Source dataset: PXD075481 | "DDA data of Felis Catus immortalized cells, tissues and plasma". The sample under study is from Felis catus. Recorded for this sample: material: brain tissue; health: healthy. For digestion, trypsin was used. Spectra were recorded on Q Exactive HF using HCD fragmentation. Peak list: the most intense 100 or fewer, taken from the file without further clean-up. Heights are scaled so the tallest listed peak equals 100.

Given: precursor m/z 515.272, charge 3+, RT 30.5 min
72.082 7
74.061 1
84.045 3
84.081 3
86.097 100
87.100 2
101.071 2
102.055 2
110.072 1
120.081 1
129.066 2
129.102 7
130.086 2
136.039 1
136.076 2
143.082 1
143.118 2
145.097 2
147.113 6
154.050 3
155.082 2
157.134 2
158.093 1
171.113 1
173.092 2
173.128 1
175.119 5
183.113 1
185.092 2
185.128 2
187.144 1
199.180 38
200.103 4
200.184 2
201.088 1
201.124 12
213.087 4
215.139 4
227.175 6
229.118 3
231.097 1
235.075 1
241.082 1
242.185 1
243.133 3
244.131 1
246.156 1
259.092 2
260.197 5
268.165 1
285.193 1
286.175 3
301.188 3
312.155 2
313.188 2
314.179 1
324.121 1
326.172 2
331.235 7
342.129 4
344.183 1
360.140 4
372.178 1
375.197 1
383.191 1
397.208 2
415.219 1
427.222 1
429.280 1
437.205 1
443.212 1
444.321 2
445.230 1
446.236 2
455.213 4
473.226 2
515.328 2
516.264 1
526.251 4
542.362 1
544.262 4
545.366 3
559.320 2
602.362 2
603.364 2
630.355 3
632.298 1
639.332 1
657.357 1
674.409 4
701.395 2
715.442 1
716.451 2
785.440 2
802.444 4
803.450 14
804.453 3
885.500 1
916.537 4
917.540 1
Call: ISM[+15.9949]PDVDLDLKGPK (90%)
Chemical formula: C67H114N16O23S; Bonds covered: 6 of 13; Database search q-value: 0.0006
Peak annotations: 72.082 -> imm V, 74.061 -> y1^2+, 84.081 -> imm K-NH3, 86.097 -> imm L/I, 87.100 -> imm L/I isotope, 129.102 -> y1-H2O, 130.086 -> y1-NH3, 147.113 -> y1, 173.128 -> a2, 183.113 -> b2-H2O, 201.124 -> b2, 301.188 -> y3, 312.155 -> internal-PDV, 429.280 -> y4, 443.212 -> internal-DVDL, 542.362 -> y5, 885.500 -> y8
Another precursor seems to contribute: IIEETLALK (2+, m/z 515.31): 227.175 -> b2, 260.197 -> y2, 331.235 -> y3, 444.321 -> y4, 545.366 -> y5, 674.409 -> y6, 803.450 -> y7, 916.537 -> y8